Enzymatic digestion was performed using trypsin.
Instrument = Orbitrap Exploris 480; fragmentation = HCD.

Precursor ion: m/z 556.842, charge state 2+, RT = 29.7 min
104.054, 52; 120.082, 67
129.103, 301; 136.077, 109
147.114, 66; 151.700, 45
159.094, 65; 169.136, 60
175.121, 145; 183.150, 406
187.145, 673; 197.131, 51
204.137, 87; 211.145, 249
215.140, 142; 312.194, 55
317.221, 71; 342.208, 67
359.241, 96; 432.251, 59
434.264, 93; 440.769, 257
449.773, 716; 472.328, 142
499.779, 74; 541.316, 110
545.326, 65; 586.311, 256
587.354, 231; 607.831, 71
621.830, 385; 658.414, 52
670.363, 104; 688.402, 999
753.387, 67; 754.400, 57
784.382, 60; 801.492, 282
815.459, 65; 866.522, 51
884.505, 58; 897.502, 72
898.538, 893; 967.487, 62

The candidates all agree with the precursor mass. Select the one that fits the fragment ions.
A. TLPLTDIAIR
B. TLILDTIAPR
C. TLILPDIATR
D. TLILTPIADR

TLPLTDIAIR, choice A. A count of matched b and y ions gives 10 for A, 4 for B, 4 for C and 4 for D.

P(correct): 99%
Fragment matches: 175.12 is y1 | 183.15 is internal-LP-CO | 187.15 is a2 | 197.13 is b2-H2O | 211.15 is internal-LP | 215.14 is b2 | 312.19 is b3 | 359.24 is y3 | 440.77 is y8-H2O^2+ | 449.77 is y8^2+ | 472.33 is y4 | 587.35 is y5 | 688.40 is y6 | 801.49 is y7 | 898.54 is y8